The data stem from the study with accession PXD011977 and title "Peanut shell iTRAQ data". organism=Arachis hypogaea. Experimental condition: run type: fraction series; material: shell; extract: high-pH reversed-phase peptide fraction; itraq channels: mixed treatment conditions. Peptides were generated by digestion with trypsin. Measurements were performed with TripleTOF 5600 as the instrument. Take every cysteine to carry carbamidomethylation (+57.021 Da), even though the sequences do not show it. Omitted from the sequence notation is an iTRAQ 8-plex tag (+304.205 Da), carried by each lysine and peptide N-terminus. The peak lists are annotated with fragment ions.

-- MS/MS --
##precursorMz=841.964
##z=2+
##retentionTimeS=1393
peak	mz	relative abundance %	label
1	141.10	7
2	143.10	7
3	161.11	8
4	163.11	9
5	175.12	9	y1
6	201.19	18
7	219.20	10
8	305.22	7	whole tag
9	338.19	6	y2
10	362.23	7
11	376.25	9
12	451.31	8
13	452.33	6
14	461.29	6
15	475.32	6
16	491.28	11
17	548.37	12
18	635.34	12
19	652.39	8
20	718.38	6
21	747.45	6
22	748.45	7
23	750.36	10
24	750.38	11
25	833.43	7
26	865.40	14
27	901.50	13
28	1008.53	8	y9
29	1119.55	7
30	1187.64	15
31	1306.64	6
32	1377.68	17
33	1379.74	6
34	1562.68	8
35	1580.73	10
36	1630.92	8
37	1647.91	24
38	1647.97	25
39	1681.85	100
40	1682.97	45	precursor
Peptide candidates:
- GITVGIVSNAEYR (90%)
Modifications: only the fixed ones | Formula: C67[13C]7H123N20[15N]O23 | Intensity explained: 14% | Bonds covered: 3 of 12 | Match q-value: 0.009 | Order not fixed by the main ion series: G1-V4, G5-E11